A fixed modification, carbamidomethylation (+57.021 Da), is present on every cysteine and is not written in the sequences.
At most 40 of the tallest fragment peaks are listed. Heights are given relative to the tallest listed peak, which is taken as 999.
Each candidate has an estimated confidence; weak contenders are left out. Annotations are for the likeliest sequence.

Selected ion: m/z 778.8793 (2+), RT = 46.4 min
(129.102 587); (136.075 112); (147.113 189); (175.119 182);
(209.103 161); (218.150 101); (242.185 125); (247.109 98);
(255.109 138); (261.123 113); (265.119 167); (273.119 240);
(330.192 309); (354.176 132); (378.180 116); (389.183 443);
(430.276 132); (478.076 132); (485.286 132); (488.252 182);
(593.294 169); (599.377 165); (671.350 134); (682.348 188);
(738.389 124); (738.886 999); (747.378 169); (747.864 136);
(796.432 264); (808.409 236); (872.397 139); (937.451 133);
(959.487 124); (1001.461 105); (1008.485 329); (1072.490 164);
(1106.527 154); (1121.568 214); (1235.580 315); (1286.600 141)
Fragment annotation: 175.119 [y1 +R], 872.397 [y8], 1001.461 [y9 +E], 1072.490 [y10 +A], 593.294 [y11²⁺ +L], 273.119 [b3 +GNT], 1008.485 [b10], 485.286 [y5-CH4SO], 671.350 [y7-CH4SO], 808.409 [y8-CH4SO], 937.451 [y9-CH4SO], 255.109 [b3-H2O], 354.176 [b4-H2O]
Shortlist:
1. GNTVLAEHADGGM[+15.9949]LR: 99%
PTMs: oxidation on M13; Error: +1.8 ppm; Share of listed intensity explained: 27%; Backbone bonds with an ion: 7 of 14; Taxon: Mycobacterium tuberculosis

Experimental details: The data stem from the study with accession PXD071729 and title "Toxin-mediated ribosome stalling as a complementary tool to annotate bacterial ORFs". Material from Mycobacterium tuberculosis H37Rv was analysed. Proteolysis: trypsin. Recorded on Orbitrap Eclipse.